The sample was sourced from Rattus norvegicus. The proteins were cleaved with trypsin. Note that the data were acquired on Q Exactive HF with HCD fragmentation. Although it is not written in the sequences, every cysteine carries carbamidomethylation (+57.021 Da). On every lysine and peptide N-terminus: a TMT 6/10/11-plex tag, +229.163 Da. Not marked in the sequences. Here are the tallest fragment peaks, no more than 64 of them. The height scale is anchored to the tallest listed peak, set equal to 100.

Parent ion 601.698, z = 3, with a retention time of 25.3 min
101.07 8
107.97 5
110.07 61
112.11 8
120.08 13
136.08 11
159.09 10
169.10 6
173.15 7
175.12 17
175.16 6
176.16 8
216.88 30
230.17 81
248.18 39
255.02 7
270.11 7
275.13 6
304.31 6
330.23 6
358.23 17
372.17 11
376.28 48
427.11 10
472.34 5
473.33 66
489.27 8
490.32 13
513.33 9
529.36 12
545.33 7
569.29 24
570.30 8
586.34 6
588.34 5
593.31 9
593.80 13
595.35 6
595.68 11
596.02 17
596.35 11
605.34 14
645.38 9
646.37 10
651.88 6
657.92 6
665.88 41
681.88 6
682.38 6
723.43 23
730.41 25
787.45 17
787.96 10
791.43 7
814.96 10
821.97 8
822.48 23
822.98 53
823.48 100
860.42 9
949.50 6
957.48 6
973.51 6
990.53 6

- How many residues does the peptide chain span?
  The peptide has 9 residues.

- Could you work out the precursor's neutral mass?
  The value is 1802.072 Da, the product of (m/z − 1.00728) and 3.

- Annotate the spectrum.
  376.28 [y1] | 473.33 [y2] | 472.34 [y4 2+] | 529.36 [y5 2+] | 657.92 [y7 2+] | 723.43 [y8 2+] | 358.23 [b1] | 489.27 [b2] | 860.42 [b5] | 973.51 [b6] | 665.88 [b7 2+] | 330.23 [a1] | 596.02 [precursor-NH3 3+] | 101.07 [imm Q] | 230.17 [whole tag]

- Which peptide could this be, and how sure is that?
    QMQENLKPK (confidence 0.99)